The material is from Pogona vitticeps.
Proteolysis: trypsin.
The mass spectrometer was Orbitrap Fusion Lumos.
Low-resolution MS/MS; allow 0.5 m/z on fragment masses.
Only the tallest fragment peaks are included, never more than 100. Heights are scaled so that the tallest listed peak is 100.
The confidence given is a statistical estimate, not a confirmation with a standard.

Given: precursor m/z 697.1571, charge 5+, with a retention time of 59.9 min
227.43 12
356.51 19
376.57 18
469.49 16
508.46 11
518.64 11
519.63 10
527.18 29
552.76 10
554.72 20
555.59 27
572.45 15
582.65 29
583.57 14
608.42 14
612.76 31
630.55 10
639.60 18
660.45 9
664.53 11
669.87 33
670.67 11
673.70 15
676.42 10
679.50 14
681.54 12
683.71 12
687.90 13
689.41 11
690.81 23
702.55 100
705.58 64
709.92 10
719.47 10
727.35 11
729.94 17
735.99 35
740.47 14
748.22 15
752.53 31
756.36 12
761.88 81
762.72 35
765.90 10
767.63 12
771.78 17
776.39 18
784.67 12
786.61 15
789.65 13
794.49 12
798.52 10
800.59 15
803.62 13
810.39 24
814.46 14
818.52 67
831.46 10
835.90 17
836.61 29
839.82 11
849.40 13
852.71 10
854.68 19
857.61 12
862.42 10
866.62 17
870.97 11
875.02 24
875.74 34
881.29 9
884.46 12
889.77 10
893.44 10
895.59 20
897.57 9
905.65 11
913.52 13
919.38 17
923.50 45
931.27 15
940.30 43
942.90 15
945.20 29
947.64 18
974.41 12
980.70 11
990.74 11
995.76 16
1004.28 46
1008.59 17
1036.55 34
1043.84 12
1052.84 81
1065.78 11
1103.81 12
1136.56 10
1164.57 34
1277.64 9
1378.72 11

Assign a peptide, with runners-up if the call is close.
GC[Carbamidomethyl]FSRPAFLQLTPEELLLADDHTGRAVQSPR - 99%

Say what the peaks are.
m/z 612.76: y11++
m/z 761.88: y14++
m/z 818.52: y15++
m/z 875.02: y16++
m/z 1004.28: y18++
m/z 1052.84: y19++
m/z 735.99: y20+++
m/z 608.42: b5
m/z 776.39: b7
m/z 923.50: b8
m/z 1036.55: b9
m/z 1164.57: b10
m/z 1277.64: b11
m/z 1378.72: b12
m/z 980.70: b17++
m/z 669.87: y18+++ or y12++
m/z 705.58: y13++ or b6

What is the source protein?
Protein phosphatase 1J (PPM1J, A0ABM5G6L8), residues 80 to 110.

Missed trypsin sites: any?
The count is 1, after R25.

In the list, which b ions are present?
b5, b7, b8, b9, b10, b11, b12 and b17.